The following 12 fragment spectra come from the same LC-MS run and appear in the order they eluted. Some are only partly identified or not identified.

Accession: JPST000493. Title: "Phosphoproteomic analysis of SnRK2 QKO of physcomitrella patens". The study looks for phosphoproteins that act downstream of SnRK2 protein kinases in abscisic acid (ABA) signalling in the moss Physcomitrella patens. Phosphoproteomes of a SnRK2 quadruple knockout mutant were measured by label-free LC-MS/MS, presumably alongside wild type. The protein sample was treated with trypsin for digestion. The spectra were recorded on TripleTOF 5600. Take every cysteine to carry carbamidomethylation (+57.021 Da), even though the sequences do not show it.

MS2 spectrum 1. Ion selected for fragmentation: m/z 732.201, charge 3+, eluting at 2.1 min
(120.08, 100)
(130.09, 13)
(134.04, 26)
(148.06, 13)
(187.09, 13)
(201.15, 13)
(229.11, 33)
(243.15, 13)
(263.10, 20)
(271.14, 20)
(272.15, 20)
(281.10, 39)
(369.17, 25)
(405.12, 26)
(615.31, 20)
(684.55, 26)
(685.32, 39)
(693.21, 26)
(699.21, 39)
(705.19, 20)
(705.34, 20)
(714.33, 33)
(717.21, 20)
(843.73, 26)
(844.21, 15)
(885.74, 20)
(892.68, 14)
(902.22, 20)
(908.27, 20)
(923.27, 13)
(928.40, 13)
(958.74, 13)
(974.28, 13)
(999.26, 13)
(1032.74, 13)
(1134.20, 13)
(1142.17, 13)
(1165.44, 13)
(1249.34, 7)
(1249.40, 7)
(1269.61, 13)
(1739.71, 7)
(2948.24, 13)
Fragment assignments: none
Suggested sequence: unidentified

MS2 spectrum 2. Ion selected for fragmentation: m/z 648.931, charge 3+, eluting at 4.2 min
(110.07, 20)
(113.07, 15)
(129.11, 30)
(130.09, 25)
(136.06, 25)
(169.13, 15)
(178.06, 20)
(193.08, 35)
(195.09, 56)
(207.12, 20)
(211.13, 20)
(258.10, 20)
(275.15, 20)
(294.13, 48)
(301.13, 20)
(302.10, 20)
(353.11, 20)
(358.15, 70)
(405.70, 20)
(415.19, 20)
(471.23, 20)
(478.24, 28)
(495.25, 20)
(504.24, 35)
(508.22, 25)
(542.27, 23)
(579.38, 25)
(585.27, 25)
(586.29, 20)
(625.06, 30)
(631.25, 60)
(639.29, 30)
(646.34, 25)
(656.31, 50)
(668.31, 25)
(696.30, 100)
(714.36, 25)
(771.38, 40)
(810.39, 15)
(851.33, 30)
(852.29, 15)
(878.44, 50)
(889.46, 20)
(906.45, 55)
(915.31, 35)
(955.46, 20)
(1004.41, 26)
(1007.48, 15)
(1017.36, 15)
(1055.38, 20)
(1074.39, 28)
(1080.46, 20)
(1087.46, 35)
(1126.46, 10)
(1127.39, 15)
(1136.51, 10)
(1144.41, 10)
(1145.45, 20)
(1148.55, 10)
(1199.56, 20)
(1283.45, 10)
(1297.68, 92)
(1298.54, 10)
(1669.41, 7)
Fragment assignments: none
Suggested sequence: unknown

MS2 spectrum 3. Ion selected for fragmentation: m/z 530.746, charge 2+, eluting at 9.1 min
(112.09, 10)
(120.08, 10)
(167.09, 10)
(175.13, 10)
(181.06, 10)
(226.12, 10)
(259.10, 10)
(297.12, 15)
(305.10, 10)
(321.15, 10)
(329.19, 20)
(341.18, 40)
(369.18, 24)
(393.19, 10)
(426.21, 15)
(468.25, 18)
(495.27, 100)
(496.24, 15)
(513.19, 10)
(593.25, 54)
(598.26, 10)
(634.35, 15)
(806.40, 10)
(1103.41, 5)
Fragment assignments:
- 495.27: y5-H3PO4
- 593.25: y5
- 341.18: a4
- 369.18: b4
- 329.19: y3
- 468.25: b5
- 297.12: y5²⁺
- 112.09: Imm-R-NH3
- 181.06: b2-H2O
Suggested sequence: (pyro)-QSGLVPS(ph)PGR
Confidence: unlikely

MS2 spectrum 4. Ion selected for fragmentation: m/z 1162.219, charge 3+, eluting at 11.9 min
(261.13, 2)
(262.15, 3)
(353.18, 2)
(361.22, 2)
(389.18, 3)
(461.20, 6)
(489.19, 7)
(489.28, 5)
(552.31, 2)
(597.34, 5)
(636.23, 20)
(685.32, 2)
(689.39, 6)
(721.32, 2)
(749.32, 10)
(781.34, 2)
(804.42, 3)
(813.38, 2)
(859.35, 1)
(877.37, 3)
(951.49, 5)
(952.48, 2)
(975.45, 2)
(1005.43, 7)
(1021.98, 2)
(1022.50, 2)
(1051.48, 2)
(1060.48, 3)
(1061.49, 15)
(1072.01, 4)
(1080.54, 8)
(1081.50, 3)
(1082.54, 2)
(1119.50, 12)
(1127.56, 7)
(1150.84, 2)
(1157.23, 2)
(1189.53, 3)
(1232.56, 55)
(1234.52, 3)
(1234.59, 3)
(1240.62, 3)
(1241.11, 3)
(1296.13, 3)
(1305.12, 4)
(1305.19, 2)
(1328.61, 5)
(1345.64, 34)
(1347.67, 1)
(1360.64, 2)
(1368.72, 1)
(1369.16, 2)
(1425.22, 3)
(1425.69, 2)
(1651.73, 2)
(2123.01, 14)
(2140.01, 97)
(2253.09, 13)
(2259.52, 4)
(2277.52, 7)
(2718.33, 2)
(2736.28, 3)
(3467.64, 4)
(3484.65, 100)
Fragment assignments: none
Suggested sequence: no peptide assigned

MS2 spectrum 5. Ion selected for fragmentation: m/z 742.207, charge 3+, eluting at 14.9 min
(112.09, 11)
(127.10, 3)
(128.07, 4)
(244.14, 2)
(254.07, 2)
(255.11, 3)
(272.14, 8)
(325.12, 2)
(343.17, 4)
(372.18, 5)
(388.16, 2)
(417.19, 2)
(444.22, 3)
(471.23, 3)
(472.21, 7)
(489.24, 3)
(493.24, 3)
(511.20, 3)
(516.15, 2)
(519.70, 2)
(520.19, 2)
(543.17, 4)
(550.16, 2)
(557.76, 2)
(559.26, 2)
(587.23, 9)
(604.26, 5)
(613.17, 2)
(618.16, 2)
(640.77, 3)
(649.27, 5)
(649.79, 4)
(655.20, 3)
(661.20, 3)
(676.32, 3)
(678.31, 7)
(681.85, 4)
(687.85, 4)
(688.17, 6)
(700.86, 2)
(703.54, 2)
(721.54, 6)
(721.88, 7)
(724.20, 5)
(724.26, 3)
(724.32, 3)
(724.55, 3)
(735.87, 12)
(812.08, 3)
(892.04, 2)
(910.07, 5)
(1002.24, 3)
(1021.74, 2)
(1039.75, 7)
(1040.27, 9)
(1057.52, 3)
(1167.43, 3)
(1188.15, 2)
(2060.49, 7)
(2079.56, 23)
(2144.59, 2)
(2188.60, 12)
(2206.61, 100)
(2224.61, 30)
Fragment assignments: none
Suggested sequence: none found

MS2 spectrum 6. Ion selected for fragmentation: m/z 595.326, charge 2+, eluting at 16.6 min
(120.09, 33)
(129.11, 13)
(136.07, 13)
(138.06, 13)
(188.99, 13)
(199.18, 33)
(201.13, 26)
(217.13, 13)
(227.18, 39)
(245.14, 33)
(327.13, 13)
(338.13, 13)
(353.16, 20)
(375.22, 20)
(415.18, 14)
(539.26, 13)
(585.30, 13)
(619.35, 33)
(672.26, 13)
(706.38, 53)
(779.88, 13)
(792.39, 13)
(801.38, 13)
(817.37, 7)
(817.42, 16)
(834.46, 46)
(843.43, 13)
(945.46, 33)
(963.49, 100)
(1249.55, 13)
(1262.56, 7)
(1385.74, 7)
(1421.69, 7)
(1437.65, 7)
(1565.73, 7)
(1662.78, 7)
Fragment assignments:
- 963.49: y8
- 706.38: y6
- 227.18: b2
- 199.18: a2
- 619.35: y5
- 945.46: y8-H2O
- 375.22: y3
- 817.42: y7-NH3
Suggested sequence: LLEQSPFVEK
Confidence: likely

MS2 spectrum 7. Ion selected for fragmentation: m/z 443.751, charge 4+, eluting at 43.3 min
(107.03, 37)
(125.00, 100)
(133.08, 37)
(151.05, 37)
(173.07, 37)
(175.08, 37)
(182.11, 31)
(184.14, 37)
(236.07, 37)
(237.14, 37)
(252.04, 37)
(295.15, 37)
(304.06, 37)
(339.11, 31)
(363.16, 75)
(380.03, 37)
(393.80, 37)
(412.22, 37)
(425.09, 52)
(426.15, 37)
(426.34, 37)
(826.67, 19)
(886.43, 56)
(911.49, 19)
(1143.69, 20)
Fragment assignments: none
Suggested sequence: unassigned

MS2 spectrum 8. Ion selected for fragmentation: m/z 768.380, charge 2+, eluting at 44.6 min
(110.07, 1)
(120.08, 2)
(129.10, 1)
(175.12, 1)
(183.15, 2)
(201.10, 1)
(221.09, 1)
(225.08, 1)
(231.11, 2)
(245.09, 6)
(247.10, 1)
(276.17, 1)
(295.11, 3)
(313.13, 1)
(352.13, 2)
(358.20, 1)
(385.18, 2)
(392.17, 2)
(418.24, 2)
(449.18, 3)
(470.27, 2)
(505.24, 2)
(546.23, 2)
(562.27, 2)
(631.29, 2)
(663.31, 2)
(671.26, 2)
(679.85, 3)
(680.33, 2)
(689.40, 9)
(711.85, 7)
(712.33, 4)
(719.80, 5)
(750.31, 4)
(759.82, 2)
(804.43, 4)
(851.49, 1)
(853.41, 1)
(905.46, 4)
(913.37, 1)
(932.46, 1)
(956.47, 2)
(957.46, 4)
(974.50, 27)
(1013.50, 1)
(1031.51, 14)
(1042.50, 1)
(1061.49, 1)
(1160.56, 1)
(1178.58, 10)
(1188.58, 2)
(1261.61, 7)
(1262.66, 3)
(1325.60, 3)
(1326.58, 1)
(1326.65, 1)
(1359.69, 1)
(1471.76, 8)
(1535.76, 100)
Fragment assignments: none
Suggested sequence: unidentified

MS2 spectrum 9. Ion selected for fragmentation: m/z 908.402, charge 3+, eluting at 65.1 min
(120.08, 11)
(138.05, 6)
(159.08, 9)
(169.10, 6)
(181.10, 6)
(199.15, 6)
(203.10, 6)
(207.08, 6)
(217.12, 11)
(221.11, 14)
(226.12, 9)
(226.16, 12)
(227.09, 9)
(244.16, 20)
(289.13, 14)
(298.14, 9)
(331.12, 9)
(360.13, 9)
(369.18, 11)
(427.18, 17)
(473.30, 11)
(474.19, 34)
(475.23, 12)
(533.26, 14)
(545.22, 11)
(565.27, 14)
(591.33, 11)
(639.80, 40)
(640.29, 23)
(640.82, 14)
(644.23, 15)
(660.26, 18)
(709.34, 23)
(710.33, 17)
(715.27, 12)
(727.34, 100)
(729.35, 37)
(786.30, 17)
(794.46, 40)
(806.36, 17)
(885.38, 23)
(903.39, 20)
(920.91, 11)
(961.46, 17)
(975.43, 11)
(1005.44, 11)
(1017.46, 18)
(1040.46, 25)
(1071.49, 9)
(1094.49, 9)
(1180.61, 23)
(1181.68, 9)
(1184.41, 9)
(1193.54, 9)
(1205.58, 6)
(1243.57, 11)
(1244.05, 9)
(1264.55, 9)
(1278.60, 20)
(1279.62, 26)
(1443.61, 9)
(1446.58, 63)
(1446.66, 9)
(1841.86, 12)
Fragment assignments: none
Suggested sequence: unassigned

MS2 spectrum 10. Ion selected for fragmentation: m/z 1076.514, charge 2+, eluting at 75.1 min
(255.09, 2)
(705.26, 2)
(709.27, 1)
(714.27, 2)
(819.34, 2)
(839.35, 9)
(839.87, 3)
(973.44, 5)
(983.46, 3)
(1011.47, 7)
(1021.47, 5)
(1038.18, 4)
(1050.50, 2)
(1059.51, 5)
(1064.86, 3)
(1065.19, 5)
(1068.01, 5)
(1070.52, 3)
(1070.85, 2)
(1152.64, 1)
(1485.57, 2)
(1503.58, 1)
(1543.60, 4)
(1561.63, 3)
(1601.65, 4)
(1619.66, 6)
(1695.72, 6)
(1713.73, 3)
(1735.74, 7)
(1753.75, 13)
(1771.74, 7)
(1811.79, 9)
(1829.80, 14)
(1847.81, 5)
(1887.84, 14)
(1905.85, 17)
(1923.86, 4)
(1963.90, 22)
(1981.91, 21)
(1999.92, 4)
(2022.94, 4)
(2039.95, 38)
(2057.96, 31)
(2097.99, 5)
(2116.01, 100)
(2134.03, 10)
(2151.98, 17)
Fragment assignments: none
Suggested sequence: unknown

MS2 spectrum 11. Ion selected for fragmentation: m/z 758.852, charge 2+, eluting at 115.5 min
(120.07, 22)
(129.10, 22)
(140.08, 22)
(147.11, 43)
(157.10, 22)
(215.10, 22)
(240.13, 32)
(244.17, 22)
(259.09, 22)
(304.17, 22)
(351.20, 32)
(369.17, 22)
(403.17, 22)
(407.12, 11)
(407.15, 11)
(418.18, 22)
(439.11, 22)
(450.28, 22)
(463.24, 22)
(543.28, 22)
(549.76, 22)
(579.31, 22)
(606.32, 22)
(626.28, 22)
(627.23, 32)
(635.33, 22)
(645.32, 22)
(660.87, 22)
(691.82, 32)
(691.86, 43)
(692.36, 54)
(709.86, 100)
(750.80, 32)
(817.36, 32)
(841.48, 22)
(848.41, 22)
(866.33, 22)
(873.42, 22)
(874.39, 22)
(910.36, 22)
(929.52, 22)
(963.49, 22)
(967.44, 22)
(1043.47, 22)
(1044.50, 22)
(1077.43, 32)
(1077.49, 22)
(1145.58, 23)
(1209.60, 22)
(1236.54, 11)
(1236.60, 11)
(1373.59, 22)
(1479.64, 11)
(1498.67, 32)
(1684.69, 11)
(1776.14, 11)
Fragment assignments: none
Suggested sequence: unknown

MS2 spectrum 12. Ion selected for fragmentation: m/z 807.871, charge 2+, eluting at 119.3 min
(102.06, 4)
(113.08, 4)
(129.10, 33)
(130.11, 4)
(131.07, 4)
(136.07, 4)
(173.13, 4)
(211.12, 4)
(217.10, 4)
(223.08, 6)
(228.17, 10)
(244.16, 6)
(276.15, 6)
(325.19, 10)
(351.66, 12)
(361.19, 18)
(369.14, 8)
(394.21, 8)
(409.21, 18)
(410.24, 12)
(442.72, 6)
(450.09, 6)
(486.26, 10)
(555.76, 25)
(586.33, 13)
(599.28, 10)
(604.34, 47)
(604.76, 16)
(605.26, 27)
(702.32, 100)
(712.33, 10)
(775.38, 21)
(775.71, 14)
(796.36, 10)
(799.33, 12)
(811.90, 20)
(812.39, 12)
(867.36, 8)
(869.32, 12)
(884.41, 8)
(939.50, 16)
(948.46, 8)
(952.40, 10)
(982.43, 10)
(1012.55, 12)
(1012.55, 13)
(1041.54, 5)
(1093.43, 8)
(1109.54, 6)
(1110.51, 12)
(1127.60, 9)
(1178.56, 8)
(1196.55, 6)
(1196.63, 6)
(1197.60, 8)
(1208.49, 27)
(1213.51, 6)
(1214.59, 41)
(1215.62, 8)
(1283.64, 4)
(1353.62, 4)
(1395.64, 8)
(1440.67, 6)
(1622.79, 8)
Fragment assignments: none
Suggested sequence: none found